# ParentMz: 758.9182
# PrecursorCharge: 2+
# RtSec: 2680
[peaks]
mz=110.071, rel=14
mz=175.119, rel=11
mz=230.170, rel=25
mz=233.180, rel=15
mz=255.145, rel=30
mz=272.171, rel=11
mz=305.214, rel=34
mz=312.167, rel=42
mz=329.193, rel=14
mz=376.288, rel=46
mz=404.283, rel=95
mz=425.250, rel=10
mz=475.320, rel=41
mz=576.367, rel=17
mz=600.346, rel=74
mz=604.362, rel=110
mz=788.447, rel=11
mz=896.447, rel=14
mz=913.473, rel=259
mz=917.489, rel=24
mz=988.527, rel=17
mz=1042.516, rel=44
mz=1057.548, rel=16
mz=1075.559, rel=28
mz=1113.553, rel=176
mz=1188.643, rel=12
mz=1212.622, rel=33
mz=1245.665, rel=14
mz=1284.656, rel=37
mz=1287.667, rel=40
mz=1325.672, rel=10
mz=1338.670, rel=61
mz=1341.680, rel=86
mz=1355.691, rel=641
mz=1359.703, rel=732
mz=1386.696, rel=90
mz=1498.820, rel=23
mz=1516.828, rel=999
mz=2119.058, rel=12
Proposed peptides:
  [TMTpro]-VAEPSEASLGPR, 99%
Modifications: a TMTpro tag on the N-terminus
Formula: C59[13C]7H110N16[15N]2O22
Error: +0.1 ppm
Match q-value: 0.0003
Peak identities: 1516.828 -> precursor; 913.473 -> y9; 1113.553 -> y11; 604.362 -> b3; 404.283 -> b1; 600.346 -> y6; 376.288 -> a1; 1042.516 -> y10; 312.167 -> y3-NH3; 475.320 -> b2; 305.214 -> cleaved tag; 255.145 -> y2-NH3; 1075.559 -> b8; 917.489 -> b6; 988.527 -> b7; 576.367 -> a3; 1057.548 -> b8-H2O; 896.447 -> y9-NH3; 1245.665 -> b10; 329.193 -> y3; 1188.643 -> b9; 788.447 -> b5; 175.119 -> y1; 272.171 -> y2; 425.250 -> y4-NH3

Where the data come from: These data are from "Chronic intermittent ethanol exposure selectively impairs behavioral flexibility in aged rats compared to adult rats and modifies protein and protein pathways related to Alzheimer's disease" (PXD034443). Sample species: Rattus norvegicus. Sample details: material: hippocampus; time: aged (70 weeks old at start); tmt mix: ethanol gavage and water gavage rats; fraction: 15. The proteins had been digested by trypsin. Recorded on Q Exactive HF.